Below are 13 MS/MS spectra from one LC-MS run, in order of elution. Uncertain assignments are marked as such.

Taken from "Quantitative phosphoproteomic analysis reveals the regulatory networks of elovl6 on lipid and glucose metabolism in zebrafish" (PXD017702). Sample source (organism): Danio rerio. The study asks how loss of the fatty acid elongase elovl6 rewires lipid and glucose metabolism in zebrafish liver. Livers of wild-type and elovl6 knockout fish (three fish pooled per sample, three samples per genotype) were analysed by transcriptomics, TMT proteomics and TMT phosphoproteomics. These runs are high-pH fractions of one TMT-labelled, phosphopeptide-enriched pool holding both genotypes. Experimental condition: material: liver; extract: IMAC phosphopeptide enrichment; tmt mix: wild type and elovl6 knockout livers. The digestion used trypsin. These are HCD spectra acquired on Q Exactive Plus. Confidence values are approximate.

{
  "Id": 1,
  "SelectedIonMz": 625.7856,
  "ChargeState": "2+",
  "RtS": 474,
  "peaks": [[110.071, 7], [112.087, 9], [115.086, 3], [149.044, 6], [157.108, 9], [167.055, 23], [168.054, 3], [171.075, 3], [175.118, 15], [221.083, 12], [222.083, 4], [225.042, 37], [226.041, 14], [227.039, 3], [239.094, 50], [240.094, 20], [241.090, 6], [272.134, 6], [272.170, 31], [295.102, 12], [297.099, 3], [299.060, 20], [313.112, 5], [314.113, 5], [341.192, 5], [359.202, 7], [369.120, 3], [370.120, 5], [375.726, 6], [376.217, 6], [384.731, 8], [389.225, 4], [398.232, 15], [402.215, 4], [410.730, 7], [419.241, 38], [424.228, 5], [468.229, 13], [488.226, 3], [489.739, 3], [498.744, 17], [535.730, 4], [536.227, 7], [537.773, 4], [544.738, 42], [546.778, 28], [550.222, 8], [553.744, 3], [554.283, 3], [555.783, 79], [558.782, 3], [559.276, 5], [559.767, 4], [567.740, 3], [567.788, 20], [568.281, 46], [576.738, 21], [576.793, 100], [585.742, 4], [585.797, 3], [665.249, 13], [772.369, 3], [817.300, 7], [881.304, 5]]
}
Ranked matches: unassigned

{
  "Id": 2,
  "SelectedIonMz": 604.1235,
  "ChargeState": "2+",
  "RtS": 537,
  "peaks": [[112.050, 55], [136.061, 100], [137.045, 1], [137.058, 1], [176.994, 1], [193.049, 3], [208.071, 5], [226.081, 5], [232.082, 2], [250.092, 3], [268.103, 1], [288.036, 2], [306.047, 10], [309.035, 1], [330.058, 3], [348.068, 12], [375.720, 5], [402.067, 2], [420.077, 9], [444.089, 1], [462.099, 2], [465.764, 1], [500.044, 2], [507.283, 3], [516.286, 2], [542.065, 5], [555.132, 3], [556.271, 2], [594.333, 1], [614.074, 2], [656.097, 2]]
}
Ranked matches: not identified

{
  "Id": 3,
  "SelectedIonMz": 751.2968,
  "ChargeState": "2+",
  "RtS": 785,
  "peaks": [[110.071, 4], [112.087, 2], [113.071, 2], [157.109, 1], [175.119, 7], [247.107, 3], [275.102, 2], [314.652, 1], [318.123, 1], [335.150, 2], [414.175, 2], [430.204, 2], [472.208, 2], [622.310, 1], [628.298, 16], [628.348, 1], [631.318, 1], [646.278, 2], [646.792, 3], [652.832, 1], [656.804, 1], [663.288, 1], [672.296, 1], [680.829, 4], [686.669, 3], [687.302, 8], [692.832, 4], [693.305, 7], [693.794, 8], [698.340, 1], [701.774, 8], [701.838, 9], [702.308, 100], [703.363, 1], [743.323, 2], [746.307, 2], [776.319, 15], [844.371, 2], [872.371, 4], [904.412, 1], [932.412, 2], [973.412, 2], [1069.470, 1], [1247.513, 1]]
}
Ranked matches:
1. (ac)-S(ph)YRETDGVHC(cam)R [98%]
Error: -1.8 ppm
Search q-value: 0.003
Protein: Uncharacterized protein LOC450029 (zgc:101806, A0A2R8RJF7)
Protein's organism: Danio rerio
Explained peaks:
  110.071 immonium H
  112.087 immonium R-NH3
  157.109 y1-H2O
  175.119 y1
  275.102 b2-H3PO4
  314.652 y5++
  318.123 y2-NH3
  335.150 y2
  414.175 y7-NH3++
  472.208 y3
  628.298 y5
  646.792 y10++
  702.308 precursor-H3PO4++
  743.323 y6
  776.319 b6-H3PO4
  844.371 y7
  932.412 b8-H3PO4
  973.412 y8
  1069.470 b9-H3PO4

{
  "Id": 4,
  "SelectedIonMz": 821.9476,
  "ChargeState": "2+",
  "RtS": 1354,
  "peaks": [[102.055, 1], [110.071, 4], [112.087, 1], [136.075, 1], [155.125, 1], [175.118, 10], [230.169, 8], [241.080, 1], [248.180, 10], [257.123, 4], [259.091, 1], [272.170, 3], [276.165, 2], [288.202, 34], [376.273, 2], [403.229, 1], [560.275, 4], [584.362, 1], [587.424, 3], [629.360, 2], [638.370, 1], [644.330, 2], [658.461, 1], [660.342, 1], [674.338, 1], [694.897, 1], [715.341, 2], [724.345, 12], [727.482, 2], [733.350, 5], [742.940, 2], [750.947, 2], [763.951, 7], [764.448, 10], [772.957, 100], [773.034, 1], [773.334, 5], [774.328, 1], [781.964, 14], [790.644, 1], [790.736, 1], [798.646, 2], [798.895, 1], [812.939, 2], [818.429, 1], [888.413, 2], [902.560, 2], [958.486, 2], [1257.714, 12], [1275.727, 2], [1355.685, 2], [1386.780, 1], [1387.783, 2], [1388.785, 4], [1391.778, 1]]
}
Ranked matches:
1. (tmt)-K(tmt)AS(ph)QTSVDLR [65%]
Explained peaks:
  112.087 immonium R-NH3
  175.118 y1
  230.169 cleaved tag
  288.202 y2
  403.229 y3
  587.424 b1
  629.360 b8-H3PO4++
  658.461 b2
  727.482 b3-H3PO4
  772.957 precursor-H3PO4++
  812.939 precursor-H2O++
  818.429 y7
  958.486 y9-H3PO4
  1257.714 b8-H3PO4
  1355.685 b8

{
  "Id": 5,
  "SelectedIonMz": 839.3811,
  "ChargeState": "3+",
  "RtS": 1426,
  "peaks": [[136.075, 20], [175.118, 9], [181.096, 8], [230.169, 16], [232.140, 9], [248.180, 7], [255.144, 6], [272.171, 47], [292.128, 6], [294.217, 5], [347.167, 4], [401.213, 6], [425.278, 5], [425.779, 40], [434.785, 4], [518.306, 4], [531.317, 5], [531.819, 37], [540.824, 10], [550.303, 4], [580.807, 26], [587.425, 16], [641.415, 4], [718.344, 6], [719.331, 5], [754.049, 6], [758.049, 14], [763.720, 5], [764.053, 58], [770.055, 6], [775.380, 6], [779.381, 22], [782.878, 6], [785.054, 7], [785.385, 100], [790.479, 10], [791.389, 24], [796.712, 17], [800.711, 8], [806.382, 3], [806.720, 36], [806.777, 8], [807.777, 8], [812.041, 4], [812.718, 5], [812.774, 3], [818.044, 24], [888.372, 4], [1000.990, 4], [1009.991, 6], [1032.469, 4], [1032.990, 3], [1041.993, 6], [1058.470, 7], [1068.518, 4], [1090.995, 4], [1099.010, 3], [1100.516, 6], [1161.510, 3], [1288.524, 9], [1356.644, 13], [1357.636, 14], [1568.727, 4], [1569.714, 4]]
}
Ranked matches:
1. (tmt)-M(ox)AYM(ox)K(tmt)PSGSSASS(ph)MEEPR [20%]
2. (tmt)-M(ox)AYM(ox)K(tmt)PSGSSAS(ph)SMEEPR [15%]
3. (tmt)-M(ox)AYM(ox)K(tmt)PSGSS(ph)ASSMEEPR [5%]
Too few site-determining ions to place the modification firmly.
Explained peaks for the leading candidate:
  136.075 immonium Y
  175.118 y1
  230.169 cleaved tag
  255.144 y2-NH3
  272.171 y2
  401.213 y3
  806.720 precursor-H3PO4+++
  818.044 precursor-CH4SO+++
  888.372 y8-H3PO4
  1058.470 b15++

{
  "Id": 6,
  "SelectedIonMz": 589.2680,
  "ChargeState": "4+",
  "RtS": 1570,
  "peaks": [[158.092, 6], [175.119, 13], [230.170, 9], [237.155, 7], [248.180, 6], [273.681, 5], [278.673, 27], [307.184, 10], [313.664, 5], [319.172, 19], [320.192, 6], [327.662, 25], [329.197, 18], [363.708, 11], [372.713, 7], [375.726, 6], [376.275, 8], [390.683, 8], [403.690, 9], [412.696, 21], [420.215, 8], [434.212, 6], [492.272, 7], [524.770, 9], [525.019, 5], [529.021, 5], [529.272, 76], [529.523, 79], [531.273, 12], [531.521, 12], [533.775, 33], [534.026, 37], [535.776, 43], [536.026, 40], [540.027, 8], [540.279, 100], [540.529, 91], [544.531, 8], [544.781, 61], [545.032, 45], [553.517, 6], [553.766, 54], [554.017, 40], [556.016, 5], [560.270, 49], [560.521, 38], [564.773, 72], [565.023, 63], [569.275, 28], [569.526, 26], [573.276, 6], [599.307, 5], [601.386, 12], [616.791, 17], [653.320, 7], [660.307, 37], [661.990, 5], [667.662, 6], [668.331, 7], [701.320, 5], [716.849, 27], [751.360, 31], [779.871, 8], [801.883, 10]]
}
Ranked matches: unknown

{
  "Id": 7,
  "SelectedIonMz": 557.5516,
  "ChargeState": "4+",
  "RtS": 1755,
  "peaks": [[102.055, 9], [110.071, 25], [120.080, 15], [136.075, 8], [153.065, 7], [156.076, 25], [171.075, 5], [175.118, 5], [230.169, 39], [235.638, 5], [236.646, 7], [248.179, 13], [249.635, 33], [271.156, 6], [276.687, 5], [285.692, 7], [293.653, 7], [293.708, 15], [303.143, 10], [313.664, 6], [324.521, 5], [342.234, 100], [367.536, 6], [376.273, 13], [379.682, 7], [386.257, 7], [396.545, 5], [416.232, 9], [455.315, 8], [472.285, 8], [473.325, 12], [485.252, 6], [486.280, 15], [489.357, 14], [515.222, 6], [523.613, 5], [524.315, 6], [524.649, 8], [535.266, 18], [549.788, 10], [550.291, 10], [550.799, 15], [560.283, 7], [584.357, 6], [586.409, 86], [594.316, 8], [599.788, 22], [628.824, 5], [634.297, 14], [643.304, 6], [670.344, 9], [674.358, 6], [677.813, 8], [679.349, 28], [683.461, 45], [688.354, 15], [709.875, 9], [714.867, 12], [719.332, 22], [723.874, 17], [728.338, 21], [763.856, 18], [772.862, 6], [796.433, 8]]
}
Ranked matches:
1. (tmt)-ADS(ph)EK(tmt)ESSTAPPK(tmt)I [98%]
Error: +0.9 ppm
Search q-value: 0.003
Protein: Adrenodoxin, mitochondrial (fdx1, E7F7J1)
Protein's organism: Danio rerio
Explained peaks:
  102.055 immonium E
  230.169 cleaved tag
  293.708 y3++
  342.234 y4++
  416.232 b2
  455.315 internal PK(tmt)
  485.252 b3-H3PO4
  486.280 b5-H3PO4++
  489.357 y2
  535.266 b5++
  550.799 b6-H3PO4++
  586.409 y3
  594.316 b7-H3PO4++
  599.788 b6++
  634.297 b7-H2O++
  643.304 b7++
  677.813 b8-H2O++
  683.461 y4
  688.354 b9-H3PO4++
  723.874 b10-H3PO4++
  728.338 b9-H2O++
  763.856 b10-H2O++
  772.862 b10++

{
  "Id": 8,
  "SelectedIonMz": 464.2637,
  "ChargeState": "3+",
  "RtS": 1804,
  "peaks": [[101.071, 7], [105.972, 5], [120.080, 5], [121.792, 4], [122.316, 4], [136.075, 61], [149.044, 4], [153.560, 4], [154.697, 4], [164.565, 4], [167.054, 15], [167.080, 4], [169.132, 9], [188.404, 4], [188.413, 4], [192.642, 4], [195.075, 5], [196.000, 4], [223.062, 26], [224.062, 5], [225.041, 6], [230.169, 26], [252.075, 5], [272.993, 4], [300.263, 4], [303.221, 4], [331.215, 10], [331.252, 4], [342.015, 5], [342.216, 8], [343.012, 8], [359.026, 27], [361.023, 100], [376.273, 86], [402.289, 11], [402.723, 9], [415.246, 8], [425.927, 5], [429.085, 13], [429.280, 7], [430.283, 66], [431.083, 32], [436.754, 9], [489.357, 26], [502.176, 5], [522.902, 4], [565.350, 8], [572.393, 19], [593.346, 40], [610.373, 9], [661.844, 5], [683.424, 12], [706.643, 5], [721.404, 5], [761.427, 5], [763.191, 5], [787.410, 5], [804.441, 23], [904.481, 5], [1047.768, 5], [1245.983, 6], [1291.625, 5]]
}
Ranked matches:
1. (tmt)-TVYQT(ph)LK(tmt) [95%]
Error: +1.3 ppm
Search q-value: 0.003
Protein: Oxysterol-binding protein (osbp, A0AB32TLT7)
Protein's organism: Danio rerio
Explained peaks:
  101.071 immonium Q
  136.075 immonium Y
  230.169 cleaved tag
  303.221 a1
  331.215 b1
  376.273 y1
  402.289 a2
  430.283 b2
  489.357 y2
  565.350 a3
  572.393 y3-H3PO4
  593.346 b3
  721.404 b4
  804.441 b5-H3PO4

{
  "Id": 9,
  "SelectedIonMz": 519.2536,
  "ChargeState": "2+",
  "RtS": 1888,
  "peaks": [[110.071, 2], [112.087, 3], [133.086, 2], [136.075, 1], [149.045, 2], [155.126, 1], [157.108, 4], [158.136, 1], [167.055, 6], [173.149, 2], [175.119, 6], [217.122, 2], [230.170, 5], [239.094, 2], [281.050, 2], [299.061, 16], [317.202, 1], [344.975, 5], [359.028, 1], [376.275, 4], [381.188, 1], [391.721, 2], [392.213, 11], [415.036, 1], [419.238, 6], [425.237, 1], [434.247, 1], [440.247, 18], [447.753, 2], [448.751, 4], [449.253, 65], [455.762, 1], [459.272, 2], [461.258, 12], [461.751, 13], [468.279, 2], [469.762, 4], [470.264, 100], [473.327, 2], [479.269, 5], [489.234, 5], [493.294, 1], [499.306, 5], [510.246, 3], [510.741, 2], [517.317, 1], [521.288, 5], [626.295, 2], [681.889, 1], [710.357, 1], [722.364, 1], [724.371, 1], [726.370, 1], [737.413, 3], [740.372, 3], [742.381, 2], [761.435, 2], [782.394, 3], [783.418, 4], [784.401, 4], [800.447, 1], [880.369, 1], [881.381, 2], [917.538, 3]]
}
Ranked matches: not identified

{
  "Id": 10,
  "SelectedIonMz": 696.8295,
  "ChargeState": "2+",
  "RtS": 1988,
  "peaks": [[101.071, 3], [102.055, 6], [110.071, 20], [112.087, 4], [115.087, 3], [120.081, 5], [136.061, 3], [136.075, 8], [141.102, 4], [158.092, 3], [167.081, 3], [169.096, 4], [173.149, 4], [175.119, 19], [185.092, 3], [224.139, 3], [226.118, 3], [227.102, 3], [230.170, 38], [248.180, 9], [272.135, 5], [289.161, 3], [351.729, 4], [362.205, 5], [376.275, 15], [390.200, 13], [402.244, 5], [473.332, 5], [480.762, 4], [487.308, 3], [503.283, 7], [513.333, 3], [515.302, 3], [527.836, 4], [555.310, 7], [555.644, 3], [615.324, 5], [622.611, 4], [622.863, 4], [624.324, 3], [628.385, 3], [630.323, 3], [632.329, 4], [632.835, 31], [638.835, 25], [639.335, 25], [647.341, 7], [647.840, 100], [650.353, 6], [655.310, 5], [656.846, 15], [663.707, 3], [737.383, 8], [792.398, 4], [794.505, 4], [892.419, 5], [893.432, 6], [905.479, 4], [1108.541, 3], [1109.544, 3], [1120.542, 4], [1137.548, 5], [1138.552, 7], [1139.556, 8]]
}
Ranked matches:
1. (tmt)-C(cam)IFSSS(ph)INR [50%]
2. (tmt)-C(cam)IFSS(ph)SINR [40%]
Too few site-determining ions to place the modification firmly.
Protein: Palmdelphin isoform X1 (palmdb, A0A8M2B9Y0)
Protein's organism: Danio rerio
Explained peaks for the leading candidate:
  112.087 immonium R-NH3
  120.081 immonium F
  158.092 y1-NH3
  175.119 y1
  230.170 cleaved tag
  272.135 y2-NH3
  289.161 y2
  362.205 a1
  390.200 b1
  402.244 y3
  503.283 b2
  647.840 precursor-H3PO4++
  650.353 b3
  737.383 b4
  792.398 y7-H3PO4
  893.432 b6-H3PO4
  905.479 y8-H3PO4

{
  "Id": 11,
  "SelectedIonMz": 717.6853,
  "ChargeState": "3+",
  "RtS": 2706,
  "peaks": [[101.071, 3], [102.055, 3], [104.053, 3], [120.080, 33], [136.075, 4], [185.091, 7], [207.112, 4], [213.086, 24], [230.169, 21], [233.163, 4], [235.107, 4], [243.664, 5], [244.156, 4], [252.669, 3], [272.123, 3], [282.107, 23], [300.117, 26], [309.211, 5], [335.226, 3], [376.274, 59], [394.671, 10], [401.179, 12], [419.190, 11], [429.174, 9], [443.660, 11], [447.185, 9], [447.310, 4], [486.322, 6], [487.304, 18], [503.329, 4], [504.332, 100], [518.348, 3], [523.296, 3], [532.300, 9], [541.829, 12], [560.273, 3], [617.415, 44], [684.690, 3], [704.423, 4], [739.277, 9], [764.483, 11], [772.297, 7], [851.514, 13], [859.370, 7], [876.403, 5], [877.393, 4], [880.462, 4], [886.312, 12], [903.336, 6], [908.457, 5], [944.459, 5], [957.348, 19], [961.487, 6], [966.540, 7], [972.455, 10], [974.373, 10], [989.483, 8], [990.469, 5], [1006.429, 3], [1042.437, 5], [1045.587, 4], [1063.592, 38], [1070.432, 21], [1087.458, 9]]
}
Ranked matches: not identified

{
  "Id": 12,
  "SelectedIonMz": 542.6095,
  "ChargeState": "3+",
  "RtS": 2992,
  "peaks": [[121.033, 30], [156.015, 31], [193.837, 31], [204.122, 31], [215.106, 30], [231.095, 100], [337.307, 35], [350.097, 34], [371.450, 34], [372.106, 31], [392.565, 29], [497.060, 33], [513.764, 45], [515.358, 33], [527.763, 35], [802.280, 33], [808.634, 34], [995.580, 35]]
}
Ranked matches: no peptide assigned

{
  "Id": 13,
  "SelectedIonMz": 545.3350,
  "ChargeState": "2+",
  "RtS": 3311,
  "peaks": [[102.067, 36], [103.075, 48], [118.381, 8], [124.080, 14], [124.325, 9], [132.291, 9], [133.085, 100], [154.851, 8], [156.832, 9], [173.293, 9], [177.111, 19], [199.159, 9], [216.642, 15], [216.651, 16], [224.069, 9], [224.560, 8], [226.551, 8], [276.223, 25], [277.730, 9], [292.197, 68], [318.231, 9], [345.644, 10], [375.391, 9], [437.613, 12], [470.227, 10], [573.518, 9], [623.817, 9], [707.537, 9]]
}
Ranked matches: unidentified